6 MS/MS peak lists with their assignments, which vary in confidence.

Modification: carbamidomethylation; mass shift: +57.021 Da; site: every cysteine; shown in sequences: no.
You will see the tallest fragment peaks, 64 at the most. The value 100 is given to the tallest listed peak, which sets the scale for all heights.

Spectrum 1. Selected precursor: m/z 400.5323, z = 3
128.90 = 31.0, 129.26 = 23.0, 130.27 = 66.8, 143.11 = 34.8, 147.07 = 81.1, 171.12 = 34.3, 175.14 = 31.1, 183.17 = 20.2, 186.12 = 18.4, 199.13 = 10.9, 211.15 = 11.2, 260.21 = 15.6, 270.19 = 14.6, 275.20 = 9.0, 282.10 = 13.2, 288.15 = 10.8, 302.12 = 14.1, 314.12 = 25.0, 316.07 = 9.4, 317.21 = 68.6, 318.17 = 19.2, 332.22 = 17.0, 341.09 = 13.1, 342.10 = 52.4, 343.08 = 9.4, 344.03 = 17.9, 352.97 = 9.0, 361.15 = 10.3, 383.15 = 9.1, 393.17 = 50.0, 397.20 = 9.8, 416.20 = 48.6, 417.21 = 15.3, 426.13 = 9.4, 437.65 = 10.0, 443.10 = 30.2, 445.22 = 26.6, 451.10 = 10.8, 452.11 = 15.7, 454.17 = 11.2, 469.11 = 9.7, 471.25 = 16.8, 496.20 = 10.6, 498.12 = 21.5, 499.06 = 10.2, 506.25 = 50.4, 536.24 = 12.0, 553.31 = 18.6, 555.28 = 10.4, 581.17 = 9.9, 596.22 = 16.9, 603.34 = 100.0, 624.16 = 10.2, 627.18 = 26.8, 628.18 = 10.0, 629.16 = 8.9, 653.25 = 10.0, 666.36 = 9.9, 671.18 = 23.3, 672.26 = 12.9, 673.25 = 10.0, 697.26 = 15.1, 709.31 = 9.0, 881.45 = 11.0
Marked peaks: -
Proposed peptides: not identified

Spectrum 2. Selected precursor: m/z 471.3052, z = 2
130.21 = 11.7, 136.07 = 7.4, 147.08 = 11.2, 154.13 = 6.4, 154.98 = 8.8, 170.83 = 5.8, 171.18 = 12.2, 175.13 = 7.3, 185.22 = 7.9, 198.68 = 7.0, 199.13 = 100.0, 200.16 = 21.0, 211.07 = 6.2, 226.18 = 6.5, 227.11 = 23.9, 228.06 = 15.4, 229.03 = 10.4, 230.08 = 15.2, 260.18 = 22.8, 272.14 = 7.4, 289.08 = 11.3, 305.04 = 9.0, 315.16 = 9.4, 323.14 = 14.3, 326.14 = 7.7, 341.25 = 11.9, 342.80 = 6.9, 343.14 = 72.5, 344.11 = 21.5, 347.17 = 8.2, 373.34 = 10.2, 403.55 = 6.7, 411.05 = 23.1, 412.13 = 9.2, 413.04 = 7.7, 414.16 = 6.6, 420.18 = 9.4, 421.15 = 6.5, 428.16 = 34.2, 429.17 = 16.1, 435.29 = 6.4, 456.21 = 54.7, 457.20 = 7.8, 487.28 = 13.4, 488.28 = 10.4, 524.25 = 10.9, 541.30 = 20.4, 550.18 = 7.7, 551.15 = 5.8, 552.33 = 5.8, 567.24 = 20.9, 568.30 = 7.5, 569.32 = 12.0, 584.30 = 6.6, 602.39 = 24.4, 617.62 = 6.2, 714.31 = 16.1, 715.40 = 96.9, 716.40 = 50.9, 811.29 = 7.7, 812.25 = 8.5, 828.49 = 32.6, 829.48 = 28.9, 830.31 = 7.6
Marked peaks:
y1+	147.08
a2+	199.13
b2+	227.11
y2+	260.18
y3+	373.34
y4+	487.28
a5+	541.30
b5+	569.32
y5-H2O+	584.30
y5+	602.39
y6+	715.40
y6+ isotope	716.40
y7+	828.49
Proposed peptides:
1. IILDNLLK (confidence 0.98)
PTMs: none | Error: +0.1 ppm | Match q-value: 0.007 | Residues the ladder does not order: none

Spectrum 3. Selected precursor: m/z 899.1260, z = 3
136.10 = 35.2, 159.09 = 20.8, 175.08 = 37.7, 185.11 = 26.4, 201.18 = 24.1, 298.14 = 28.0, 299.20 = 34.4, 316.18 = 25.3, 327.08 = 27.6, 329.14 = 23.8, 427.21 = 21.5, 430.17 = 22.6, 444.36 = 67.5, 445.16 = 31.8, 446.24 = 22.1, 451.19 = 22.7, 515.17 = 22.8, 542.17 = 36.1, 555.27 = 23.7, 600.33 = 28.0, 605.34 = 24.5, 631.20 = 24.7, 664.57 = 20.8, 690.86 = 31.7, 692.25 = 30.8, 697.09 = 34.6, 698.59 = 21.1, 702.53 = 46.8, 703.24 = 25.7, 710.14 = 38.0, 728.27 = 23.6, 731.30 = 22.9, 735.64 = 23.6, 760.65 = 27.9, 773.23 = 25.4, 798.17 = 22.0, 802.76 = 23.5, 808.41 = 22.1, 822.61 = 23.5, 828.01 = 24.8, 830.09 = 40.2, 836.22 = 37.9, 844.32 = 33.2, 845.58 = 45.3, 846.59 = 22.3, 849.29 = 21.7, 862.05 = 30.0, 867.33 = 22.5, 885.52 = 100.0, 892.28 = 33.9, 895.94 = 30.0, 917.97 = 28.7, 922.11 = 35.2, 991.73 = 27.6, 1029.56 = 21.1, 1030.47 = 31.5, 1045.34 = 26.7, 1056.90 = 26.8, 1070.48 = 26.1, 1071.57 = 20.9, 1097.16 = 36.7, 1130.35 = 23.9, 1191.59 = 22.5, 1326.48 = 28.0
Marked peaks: -
Proposed peptides: no peptide assigned

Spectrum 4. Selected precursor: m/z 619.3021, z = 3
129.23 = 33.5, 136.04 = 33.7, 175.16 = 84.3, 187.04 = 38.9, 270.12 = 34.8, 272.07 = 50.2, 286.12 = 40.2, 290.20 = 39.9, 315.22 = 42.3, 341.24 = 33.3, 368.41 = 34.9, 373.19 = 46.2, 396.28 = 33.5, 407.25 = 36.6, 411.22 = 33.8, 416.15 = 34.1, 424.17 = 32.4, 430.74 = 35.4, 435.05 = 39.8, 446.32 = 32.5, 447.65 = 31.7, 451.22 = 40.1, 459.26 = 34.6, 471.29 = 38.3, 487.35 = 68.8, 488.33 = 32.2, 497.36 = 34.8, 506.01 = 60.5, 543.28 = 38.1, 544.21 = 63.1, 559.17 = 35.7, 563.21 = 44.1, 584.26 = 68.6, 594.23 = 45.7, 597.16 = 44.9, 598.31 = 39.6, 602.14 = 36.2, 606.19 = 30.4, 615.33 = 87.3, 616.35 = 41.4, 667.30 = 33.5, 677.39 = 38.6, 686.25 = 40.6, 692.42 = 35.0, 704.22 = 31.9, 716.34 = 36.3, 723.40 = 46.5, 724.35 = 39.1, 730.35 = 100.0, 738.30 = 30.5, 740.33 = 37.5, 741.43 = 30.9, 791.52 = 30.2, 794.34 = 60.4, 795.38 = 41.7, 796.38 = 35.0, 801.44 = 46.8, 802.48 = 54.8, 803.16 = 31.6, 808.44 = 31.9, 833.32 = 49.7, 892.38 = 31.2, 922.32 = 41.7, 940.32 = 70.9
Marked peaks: -
Proposed peptides: no peptide assigned

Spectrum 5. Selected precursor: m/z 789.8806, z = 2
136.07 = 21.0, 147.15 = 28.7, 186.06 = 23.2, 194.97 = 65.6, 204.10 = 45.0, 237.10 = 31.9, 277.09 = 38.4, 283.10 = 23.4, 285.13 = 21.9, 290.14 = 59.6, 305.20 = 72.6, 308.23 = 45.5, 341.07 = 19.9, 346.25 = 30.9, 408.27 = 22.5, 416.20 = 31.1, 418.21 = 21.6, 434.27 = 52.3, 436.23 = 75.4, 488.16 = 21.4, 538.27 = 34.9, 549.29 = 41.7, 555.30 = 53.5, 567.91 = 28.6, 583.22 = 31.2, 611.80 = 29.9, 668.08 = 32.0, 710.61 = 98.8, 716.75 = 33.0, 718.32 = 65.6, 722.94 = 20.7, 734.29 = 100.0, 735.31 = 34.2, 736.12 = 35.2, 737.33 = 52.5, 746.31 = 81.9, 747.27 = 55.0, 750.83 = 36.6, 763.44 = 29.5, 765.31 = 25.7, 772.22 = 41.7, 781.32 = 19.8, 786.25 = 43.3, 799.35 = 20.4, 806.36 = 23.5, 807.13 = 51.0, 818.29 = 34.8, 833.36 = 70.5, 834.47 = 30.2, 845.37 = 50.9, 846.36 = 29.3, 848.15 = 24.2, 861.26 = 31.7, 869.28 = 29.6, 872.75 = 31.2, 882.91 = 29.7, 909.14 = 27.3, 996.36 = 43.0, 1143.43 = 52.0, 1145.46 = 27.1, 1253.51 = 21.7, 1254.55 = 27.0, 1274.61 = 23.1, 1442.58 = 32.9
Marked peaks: -
Proposed peptides: unknown

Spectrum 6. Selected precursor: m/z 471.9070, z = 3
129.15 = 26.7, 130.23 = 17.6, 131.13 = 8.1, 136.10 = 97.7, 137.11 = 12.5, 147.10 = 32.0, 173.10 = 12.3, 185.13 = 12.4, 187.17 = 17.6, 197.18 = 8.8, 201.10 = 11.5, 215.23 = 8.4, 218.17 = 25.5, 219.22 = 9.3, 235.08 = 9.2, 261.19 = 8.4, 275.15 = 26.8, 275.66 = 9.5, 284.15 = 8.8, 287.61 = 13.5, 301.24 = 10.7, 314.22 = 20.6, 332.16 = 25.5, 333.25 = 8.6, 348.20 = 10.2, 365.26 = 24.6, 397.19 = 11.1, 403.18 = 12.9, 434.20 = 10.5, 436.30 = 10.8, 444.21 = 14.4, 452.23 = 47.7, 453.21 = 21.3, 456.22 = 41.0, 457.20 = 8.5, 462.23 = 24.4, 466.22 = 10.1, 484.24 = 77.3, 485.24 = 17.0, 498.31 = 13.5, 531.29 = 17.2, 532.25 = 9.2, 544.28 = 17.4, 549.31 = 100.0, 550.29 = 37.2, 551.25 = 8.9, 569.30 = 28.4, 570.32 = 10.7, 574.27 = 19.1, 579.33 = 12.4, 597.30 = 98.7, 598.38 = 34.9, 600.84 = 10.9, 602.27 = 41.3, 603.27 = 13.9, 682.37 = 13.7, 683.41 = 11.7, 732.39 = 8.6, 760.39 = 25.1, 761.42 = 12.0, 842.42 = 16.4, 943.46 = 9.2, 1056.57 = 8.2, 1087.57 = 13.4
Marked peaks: -
Proposed peptides: no confident match

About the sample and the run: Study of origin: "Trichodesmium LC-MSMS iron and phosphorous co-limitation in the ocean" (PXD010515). The sample is from Trichodesmium erythraeum IMS101. Experimental condition: strain: IMS101. Digestion was done with trypsin. The mass spectrometer was Orbitrap Fusion. Fragment tolerance: 0.5 m/z.